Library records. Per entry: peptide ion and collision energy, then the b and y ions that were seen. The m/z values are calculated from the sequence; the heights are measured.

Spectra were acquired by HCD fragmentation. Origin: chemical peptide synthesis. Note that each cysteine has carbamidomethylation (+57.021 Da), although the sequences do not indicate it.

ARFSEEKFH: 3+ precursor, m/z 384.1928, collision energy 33
156.077: 999 = y1
228.146: 410 = b2
303.145: 529 = y2
375.214: 190 = b3
431.240: 120 = y3
462.246: 410 = b4
560.283: 70 = y4
591.289: 360 = b5
720.331: 70 = b6

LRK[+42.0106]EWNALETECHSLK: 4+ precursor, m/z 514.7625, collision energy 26
147.113: 150 = y1
220.653: 10 = b3²⁺
260.197: 20 = y2
270.192: 40 = b2
285.174: 110 = b4²⁺
314.171: 40 = b7³⁺
322.663: 70 = y5²⁺
347.229: 80 = y3
372.850: 70 = y9³⁺
378.214: 340 = b5²⁺
387.184: 10 = y6²⁺
396.529: 30 = y10³⁺
435.235: 410 = b6²⁺
437.708: 340 = y7²⁺
440.298: 60 = b3
470.754: 440 = b7²⁺
484.288: 70 = y4
496.570: 40 = y12³⁺
502.229: 699 = y8²⁺
527.296: 20 = b8²⁺
558.771: 999 = y9²⁺
569.341: 519 = b4
594.290: 789 = y10²⁺
596.286: 20 = y14³⁺
637.312: 50 = b15³⁺
644.318: 150 = y5
648.320: 50 = y15³⁺
651.311: 549 = y11²⁺
744.351: 40 = y12²⁺
755.420: 180 = b5
773.361: 130 = y6
869.463: 120 = b6
874.409: 310 = y7
940.500: 130 = b7
1003.451: 210 = y8
1116.535: 50 = y9

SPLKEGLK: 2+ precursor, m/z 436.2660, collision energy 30
147.113: 260 = y1
185.092: 210 = b2
260.197: 30 = y2
298.176: 60 = b3
317.218: 110 = y3
344.224: 70 = y6²⁺
392.750: 999 = y7²⁺
426.271: 20 = b4
446.261: 180 = y4
555.314: 40 = b5
574.356: 380 = y5
612.335: 40 = b6
687.440: 470 = y6
725.419: 80 = b7
784.493: 80 = y7

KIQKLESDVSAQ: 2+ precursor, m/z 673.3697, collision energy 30
147.076: 999 = y1
218.114: 360 = y2
242.186: 30 = b2
305.146: 120 = y3
370.245: 100 = b3
404.214: 30 = y4
471.766: 130 = b8²⁺
498.340: 60 = b4
521.301: 60 = b9²⁺
564.817: 90 = b10²⁺
600.335: 120 = b11²⁺
606.273: 20 = y6
611.424: 50 = b5
740.466: 90 = b6
827.499: 30 = b7
942.525: 120 = b8
976.495: 40 = y9
1041.594: 240 = b9
1104.553: 30 = y10
1128.626: 150 = b10
1199.663: 280 = b11

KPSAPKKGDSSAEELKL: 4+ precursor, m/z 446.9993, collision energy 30
132.102: 739 = y1
157.097: 87 = b3²⁺
226.155: 348 = b2
260.197: 999 = y2
313.187: 43 = b3
316.187: 43 = y5²⁺
361.865: 43 = b11³⁺
373.281: 521 = y3
384.224: 217 = b4
438.737: 87 = y8²⁺
455.261: 217 = b9²⁺
481.277: 174 = b5
498.777: 130 = b10²⁺
502.324: 608 = y4
542.293: 478 = b11²⁺
552.965: 174 = y16³⁺
577.812: 695 = b12²⁺
631.366: 695 = y5
642.333: 348 = b13²⁺
702.403: 217 = y6
706.854: 130 = b14²⁺
763.396: 87 = b15²⁺

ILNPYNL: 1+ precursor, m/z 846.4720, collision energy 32
227.175: 270 = b2
246.145: 370 = y2
341.218: 380 = b3
409.208: 130 = y3
438.271: 110 = b4
506.261: 999 = y4
601.334: 60 = b5
620.304: 130 = y5

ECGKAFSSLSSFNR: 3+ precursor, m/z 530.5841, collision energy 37
175.119: 130 = y1
289.162: 80 = y2
290.081: 30 = b2
436.230: 180 = y3
523.262: 390 = y4
546.234: 20 = b5
610.294: 999 = y5
693.302: 20 = b6
723.378: 120 = y6
810.410: 70 = y7
867.367: 20 = b8
897.442: 70 = y8
1044.511: 20 = y9
1115.548: 20 = y10

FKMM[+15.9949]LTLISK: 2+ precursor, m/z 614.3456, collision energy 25
147.113: 150 = y1
234.145: 410 = y2
276.171: 549 = b2
347.229: 100 = y3
407.211: 100 = b3
460.313: 30 = y4
476.764: 30 = y8²⁺
540.811: 370 = y9²⁺
554.247: 30 = b4
561.361: 100 = y5
667.331: 40 = b5
674.445: 90 = y6
768.378: 30 = b6
821.480: 200 = y7
881.462: 100 = b7
952.521: 999 = y8
994.546: 230 = b8
1081.578: 90 = b9

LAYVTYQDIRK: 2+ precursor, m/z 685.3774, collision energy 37
147.113: 30 = y1
185.128: 400 = b2
303.214: 90 = y2
348.192: 310 = b3
411.727: 40 = y6²⁺
416.298: 779 = y3
447.260: 20 = b4
462.251: 70 = y7²⁺
511.785: 40 = y8²⁺
531.325: 110 = y4
593.317: 20 = y9²⁺
659.383: 230 = y5
822.447: 390 = y6
923.495: 999 = y7
1022.563: 400 = y8
1185.626: 210 = y9
1256.663: 80 = y10

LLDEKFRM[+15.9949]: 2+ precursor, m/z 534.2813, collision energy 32
166.053: 230 = y1
227.175: 230 = b2
322.154: 90 = y2
342.202: 160 = b3
363.684: 160 = y5²⁺
421.197: 340 = y6²⁺
451.758: 50 = b7²⁺
469.223: 280 = y3
477.739: 470 = y7²⁺
597.318: 250 = y4
726.360: 300 = y5
841.387: 999 = y6
954.471: 130 = y7

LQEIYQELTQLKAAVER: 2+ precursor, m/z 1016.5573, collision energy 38
175.119: 280 = y1
242.150: 819 = b2
304.162: 40 = y2
371.193: 999 = b3
403.230: 50 = y3
474.267: 180 = y4
484.277: 90 = b4
545.304: 290 = y5
647.340: 40 = b5
673.399: 220 = y6
774.923: 40 = y13²⁺
786.483: 190 = y7
914.542: 180 = y8
1015.589: 450 = y9
1128.674: 410 = y10
1257.716: 380 = y11
1385.775: 290 = y12
1548.838: 270 = y13

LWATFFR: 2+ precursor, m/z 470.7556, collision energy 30
175.119: 50 = y1
300.171: 150 = b2
322.187: 20 = y2
469.256: 40 = y3
570.303: 180 = y4
641.341: 999 = y5
827.420: 210 = y6

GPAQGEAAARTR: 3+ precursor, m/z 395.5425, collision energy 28
155.081: 160 = b2
175.119: 20 = y1
226.119: 70 = b3
276.167: 10 = y2
287.675: 10 = y5²⁺
323.193: 80 = y6²⁺
354.177: 20 = b4
387.714: 30 = y7²⁺
416.225: 509 = y8²⁺
480.254: 430 = y9²⁺
515.773: 999 = y10²⁺
831.443: 10 = y8